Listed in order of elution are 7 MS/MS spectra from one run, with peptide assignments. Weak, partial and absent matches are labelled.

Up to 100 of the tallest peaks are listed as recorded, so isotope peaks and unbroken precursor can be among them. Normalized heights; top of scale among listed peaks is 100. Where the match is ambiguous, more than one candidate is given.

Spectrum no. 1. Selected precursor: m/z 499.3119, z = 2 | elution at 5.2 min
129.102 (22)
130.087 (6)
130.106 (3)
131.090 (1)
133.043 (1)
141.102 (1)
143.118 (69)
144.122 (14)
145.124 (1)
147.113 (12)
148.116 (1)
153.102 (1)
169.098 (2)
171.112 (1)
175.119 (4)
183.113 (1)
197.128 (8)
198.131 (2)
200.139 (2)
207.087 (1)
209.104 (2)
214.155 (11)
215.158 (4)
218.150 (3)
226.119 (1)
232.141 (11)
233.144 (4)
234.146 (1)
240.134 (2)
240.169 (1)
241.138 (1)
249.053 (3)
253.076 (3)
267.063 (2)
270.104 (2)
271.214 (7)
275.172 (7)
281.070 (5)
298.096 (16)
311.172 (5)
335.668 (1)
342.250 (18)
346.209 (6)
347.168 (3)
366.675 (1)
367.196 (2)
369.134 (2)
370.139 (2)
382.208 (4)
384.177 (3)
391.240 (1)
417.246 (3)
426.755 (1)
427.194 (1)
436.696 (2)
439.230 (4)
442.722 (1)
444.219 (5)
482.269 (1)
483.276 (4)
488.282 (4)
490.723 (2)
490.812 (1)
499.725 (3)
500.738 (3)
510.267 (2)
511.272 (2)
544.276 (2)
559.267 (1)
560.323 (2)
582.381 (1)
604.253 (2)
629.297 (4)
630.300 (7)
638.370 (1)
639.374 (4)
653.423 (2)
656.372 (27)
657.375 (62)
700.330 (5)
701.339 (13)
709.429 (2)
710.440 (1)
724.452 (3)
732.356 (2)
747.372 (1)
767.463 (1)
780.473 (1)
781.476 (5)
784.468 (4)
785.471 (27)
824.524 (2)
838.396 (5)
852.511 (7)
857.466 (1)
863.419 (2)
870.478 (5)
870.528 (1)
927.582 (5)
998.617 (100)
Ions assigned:
147.113 y1
218.150 y2
275.172 y3
346.209 y4
417.246 y5
488.282 y6
656.372 y8
784.468 y9
214.155 b2
342.250 b3
780.473 b9
129.102 y1-H2O
130.087 y1-NH3
200.139 y2-H2O
197.128 b2-NH3
130.106 y1-H2O M+1
131.090 y1-NH3 M+1
148.116 y1 M+1
198.131 b2-NH3 M+1
215.158 b2 M+1
Putative peptide: AK[+14.0157]KPAAAAGAK (0.90)
Mods: methylation on K2
Error: +1.2 ppm
From protein: Histone H1.4 (H1-4, P10412)
Precursor neutral mass: 996.609 Da

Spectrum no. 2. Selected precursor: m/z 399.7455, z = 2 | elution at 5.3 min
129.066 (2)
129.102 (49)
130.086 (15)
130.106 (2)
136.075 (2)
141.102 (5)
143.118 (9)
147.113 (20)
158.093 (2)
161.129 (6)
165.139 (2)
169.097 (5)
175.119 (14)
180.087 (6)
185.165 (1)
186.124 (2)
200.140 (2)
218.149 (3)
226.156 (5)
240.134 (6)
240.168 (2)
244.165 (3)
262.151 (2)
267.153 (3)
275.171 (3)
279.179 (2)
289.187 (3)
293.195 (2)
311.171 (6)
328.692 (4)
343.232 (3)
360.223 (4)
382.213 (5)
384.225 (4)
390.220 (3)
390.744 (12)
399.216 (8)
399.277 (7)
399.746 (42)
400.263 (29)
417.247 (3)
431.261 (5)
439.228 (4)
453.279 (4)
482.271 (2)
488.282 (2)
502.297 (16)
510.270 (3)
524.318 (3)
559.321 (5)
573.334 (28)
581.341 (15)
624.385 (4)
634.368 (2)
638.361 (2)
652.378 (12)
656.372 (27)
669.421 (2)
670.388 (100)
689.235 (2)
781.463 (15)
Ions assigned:
147.113 y1
218.149 y2
275.171 y3
417.247 y5
488.282 y6
559.321 y7
656.372 y8
328.692 y8 2+
240.168 b2
453.279 b5
524.318 b6
581.341 b7
652.378 b8
129.102 y1-H2O
130.086 y1-NH3
200.140 y2-H2O
293.195 b3-H2O
634.368 b8-H2O
624.385 a8
390.744 precursor-H2O 2+
399.746 precursor 2+
240.134 internal PAA
311.171 internal PAAA
439.228 internal PAAAAG
130.106 y1-H2O M+1
Putative peptide: K[+14.0157]PAAAAGAK (0.80)
Precursor neutral mass: 797.476 Da

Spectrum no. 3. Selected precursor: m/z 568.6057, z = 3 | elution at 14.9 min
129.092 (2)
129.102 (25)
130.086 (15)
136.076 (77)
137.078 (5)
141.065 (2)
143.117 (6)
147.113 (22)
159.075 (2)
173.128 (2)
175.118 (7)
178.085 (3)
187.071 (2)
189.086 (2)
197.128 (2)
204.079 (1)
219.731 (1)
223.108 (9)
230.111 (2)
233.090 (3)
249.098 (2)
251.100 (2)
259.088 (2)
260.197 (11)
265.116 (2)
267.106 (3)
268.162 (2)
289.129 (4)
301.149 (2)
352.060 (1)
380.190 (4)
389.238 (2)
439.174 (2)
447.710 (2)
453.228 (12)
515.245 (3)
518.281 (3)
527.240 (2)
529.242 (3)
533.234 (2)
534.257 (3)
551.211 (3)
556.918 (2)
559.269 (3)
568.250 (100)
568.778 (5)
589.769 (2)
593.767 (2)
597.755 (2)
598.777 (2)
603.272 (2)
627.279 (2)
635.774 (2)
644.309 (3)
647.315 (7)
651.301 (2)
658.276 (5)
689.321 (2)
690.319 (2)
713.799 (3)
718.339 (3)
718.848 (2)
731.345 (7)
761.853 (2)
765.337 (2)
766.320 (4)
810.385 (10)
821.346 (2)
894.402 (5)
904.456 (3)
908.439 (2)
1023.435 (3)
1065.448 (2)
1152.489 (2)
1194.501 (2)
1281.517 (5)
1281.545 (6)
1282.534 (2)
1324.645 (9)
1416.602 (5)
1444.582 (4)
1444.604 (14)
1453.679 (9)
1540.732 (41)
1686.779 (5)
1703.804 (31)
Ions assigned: no assignments
Putative peptide: unknown
Precursor neutral mass: 1702.795 Da

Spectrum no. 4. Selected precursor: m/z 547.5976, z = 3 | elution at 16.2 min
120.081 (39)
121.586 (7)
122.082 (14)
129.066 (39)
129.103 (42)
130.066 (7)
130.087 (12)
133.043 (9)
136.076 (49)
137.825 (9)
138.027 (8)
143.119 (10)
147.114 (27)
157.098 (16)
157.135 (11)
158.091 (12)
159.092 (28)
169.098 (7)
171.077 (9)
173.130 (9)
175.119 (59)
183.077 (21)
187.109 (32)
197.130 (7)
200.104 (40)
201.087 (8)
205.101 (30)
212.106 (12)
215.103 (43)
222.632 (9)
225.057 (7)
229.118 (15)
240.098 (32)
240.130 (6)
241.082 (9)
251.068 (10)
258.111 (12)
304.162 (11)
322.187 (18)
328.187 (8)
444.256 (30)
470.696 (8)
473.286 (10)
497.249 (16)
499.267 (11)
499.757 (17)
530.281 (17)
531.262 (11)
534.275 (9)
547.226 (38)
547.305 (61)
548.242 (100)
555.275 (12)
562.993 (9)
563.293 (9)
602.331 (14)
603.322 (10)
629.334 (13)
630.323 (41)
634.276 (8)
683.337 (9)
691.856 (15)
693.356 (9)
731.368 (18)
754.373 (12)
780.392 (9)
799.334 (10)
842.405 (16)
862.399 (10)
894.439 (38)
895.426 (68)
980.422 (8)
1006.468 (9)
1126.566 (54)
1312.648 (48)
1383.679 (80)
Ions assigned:
175.119 y1
444.256 y4
222.632 y4 2+
630.323 y6
842.405 y8
499.757 y9 2+
1126.566 y10
1312.648 y11
1383.679 y12
258.111 b2
158.091 y1-NH3
555.275 y10-NH3 2+
683.337 y12-H2O 2+
240.098 b2-H2O
241.082 b2-NH3
497.249 internal QRPD
159.092 imm. W
Putative peptide: EQAWQRPDGQ[+0.9840]PATR (0.98)
Mods: deamidation on Q10
Error: +0.4 ppm
From protein: Basement membrane-specific heparan sulfate proteoglycan core protein (HSPG2, P98160)
Precursor neutral mass: 1639.771 Da

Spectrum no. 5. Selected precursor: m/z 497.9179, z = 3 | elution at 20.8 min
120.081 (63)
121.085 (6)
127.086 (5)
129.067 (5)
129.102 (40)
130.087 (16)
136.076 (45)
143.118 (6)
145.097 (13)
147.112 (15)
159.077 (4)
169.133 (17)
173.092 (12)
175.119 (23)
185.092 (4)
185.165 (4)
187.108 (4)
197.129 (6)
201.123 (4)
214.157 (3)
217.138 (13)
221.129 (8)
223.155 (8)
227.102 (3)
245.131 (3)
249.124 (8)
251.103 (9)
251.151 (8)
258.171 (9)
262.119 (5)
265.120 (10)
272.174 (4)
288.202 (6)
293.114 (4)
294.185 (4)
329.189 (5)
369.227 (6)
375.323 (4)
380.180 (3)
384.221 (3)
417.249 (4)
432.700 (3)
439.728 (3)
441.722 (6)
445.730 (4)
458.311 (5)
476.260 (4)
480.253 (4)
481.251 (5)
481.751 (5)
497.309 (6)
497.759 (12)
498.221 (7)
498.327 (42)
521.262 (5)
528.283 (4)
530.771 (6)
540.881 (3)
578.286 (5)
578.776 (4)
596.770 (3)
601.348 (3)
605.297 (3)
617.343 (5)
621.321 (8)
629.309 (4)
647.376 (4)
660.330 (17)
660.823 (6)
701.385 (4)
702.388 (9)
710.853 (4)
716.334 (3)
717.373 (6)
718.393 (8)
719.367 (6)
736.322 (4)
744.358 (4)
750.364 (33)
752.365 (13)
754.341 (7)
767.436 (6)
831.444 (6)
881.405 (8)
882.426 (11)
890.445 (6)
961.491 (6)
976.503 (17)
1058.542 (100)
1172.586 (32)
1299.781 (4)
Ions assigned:
175.119 y1
288.202 y2
890.445 y7
445.730 y7 2+
961.491 y8
481.251 y8 2+
1058.542 y9
1172.586 y10
660.330 y11 2+
710.853 y12 2+
173.092 b2
521.262 y9-NH3 2+
578.286 y10-NH3 2+
145.097 a2
120.081 imm. F
121.085 imm. F M+1
481.751 y8 2+ M+1
Putative peptide: ATFNPAQDK[+14.0157]C[+57.0215]GIR (0.80); alternatively ATFNPAQD[+14.0157]KC[+57.0215]GIR (0.05)
Too few site-determining ions to place the modification firmly.
From protein: Podocalyxin (PODXL, O00592)
Precursor neutral mass: 1490.732 Da

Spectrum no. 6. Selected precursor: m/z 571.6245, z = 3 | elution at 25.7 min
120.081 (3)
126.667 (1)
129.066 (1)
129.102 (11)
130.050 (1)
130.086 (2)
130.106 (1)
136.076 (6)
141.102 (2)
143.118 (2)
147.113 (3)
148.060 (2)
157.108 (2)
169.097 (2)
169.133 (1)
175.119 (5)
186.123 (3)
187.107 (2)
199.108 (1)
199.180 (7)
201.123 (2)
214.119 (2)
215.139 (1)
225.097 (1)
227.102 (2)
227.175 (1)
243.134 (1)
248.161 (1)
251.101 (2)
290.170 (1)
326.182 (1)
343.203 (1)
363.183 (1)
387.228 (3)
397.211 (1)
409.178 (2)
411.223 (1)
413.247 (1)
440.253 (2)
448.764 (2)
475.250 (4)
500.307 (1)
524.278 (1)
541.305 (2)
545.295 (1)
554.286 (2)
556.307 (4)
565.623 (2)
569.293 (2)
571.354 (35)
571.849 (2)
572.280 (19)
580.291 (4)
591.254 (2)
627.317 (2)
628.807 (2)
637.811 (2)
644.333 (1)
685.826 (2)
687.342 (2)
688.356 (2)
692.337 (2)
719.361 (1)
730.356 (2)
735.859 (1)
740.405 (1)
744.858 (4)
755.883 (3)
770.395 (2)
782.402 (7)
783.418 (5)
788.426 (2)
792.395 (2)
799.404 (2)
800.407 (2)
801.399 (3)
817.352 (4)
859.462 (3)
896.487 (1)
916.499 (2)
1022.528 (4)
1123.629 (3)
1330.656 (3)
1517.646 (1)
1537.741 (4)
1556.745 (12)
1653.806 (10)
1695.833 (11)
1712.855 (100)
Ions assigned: no assignments
Putative peptide: unidentified
Precursor neutral mass: 1711.852 Da

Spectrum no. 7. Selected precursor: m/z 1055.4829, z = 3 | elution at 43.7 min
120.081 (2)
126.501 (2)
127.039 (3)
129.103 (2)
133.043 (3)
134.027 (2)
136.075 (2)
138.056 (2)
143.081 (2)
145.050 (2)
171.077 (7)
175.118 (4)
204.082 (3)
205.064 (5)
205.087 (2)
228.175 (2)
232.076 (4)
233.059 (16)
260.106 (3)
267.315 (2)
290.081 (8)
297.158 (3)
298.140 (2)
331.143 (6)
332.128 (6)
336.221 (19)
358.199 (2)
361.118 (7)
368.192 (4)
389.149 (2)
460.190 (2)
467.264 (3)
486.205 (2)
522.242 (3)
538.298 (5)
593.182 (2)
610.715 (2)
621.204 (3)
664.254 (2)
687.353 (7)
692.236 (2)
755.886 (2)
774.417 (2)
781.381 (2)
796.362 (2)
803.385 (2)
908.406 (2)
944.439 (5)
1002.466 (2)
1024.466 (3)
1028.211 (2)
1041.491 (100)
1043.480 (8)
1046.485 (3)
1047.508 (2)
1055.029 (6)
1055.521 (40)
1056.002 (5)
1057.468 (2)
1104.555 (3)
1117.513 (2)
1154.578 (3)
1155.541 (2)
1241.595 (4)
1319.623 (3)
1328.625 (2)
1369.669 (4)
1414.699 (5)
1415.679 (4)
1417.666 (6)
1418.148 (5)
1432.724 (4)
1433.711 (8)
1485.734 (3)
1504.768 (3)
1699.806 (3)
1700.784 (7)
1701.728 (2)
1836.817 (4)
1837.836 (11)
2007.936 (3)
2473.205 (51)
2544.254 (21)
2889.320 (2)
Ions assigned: no assignments
Putative peptide: unidentified
Precursor neutral mass: 3163.427 Da

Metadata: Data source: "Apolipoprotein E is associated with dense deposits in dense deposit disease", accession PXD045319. This sample is of Homo sapiens origin. Sample conditions: material: laser-microdissected glomeruli (FFPE kidney biopsy). enzyme=trypsin.